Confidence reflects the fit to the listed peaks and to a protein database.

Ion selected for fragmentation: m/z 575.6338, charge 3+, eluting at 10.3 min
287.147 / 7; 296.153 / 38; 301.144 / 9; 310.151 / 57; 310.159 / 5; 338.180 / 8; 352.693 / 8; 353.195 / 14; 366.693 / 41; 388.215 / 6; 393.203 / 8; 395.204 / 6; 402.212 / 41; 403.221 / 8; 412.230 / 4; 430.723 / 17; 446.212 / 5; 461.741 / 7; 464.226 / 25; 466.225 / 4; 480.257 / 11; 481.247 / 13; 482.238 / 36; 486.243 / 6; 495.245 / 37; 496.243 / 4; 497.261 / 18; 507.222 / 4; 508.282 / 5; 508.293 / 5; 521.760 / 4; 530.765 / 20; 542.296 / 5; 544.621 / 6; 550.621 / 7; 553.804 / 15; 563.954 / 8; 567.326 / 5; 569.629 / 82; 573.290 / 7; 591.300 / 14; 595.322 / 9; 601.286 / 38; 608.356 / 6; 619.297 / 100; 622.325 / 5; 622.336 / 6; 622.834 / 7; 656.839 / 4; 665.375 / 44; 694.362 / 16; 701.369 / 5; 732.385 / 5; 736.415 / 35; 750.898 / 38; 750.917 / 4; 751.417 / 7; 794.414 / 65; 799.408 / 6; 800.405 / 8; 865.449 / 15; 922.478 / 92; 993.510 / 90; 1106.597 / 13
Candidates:
1. HSLGSHIAGEAGKRTFG (firm)
Calculated mass: 1723.8754 Da; Protein's organism: Mus musculus; Residues whose order the peaks leave open: T15-G17
Fragment matches:
- b6-H2O++, 301.144
- b6++, 310.151
- b3, 338.180
- b7++, 366.693
- b8-H2O++, 393.203
- b4, 395.204
- b8++, 402.212
- b9++, 430.723
- y9++, 461.741
- b5-H2O, 464.226
- y4, 480.257
- b5, 482.238
- b10-H2O++, 486.243
- b10++, 495.245
- y10++, 497.261
- b11-H2O++, 521.760
- b11++, 530.765
- y11++, 553.804
- parent-H2O+++, 569.629
- a6, 591.300
- b6-H2O, 601.286
- y5, 608.356
- b6, 619.297
- y12++, 622.336
- y12++ 13C, 622.834
- y13-H2O++, 656.839
- y6, 665.375
- y14++, 694.362
- b14++, 701.369
- b7, 732.385
- y7, 736.415
- y15++, 750.898
- y16++, 794.414
- y8, 865.449
- y9, 922.478
- y10, 993.510
- y11, 1106.597

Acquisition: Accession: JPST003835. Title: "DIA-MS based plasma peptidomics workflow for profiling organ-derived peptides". The sample originates from Mus musculus. These are peptides measured without any protease digest. Measured on timsTOF HT.